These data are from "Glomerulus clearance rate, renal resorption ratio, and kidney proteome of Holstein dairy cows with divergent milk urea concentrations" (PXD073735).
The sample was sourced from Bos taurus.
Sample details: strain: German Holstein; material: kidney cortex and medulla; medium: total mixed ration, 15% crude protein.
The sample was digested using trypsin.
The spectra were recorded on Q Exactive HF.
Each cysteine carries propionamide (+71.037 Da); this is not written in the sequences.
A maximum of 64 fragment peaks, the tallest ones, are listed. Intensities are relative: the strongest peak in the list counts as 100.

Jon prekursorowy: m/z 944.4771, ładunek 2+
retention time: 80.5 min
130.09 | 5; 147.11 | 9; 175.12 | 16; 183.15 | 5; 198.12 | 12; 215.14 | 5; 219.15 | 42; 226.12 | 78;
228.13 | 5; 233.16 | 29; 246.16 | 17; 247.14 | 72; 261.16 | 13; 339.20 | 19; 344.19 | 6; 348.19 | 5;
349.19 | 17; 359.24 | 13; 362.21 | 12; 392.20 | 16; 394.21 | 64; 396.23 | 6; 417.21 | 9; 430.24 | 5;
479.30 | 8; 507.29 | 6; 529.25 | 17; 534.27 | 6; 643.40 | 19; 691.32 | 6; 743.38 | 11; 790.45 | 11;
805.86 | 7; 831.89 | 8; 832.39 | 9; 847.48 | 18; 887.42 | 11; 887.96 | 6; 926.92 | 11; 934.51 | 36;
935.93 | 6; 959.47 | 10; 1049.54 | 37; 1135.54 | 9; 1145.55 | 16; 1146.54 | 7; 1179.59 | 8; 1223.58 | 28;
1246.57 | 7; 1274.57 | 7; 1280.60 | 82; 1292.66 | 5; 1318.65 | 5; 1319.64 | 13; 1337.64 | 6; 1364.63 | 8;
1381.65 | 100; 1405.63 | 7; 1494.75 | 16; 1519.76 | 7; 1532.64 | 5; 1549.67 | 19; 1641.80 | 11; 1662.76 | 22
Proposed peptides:
- FVFITGCDSGFGNLLAR (prob. 99%)
Monoisotopic mass: 1886.9349 Da; Precursor error: +2.5 ppm; Explained intensity: 59%; Bonds covered: 12 of 16; Precursor neutral mass: 1886.940 Da
Ion assignments: 175.12: y1; 215.14: int IT; 219.15: a2; 228.13: int NL; 233.16: int FI-28; 246.16: y2; 247.14: b2; 261.16: int FI; 344.19: int FIT-18; 359.24: y3; 362.21: int FIT; 394.21: b3; 479.30: a4; 507.29: b4; 691.32: y13^2; 790.45: y7; 847.48: y8; 934.51: y9; 1049.54: y10; 1223.58: y11; 1280.60: y12; 1364.63: y13-17; 1381.65: y13; 1494.75: y14; 1641.80: y15